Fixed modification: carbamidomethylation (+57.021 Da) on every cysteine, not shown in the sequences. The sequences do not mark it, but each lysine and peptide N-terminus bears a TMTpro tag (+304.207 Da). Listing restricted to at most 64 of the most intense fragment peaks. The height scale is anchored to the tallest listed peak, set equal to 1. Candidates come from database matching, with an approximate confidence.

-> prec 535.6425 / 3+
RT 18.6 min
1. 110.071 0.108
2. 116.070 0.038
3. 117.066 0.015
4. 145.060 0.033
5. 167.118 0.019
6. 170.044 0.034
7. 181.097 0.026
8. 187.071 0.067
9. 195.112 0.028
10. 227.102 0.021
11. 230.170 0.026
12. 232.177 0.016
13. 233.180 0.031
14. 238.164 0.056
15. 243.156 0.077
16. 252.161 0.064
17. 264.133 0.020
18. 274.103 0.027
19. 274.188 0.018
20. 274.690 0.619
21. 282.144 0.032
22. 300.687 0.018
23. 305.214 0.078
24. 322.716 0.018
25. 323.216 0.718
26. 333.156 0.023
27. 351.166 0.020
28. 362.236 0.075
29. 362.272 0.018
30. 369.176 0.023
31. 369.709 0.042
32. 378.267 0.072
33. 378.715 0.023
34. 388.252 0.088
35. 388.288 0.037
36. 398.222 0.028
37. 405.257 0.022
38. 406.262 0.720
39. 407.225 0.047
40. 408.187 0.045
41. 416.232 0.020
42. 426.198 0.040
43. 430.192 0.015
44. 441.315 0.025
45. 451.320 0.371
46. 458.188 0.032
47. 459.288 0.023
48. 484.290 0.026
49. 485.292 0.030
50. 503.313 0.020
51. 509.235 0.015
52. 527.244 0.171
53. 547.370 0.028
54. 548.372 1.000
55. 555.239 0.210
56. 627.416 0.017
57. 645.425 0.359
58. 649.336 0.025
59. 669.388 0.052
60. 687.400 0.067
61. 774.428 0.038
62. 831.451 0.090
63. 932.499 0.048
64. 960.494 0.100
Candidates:
* TPPSSGEPPK 99%
Modified residues: only the fixed ones
Calculated mass: 1603.9067 Da
Backbone bonds with an ion: 8 of 9
Order not fixed by the main ion series: P3-S4
Matched peaks:
mz,ion
451.32,y1
548.37,y2
274.69,y2 2+
645.43,y3
323.22,y3 2+
406.26,b1
503.31,b2
687.40,b4
774.43,b5
831.45,b6
960.49,b7
627.42,y3-H2O
669.39,b4-H2O
378.27,a1
932.50,a7
117.07,internal-SG-CO
145.06,internal-SG
167.12,internal-PP-CO
187.07,internal-GE
195.11,internal-PP
227.10,internal-EP
264.13,internal-PPS-H2O
274.10,internal-SGE
282.14,internal-PPS
369.18,internal-PPSS
426.20,internal-PPSSG
458.19,internal-PSSGE
555.24,internal-PPSSGE
305.21,whole tag

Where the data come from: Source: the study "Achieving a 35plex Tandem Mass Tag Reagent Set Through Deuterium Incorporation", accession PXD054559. The sample material stems from Homo sapiens. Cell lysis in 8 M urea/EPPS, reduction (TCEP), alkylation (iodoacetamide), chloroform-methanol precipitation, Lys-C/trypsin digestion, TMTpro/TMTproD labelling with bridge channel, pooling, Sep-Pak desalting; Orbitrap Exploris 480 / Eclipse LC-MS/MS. Peptides were produced with trypsin as the protease. MS/MS fragmentation: HCD.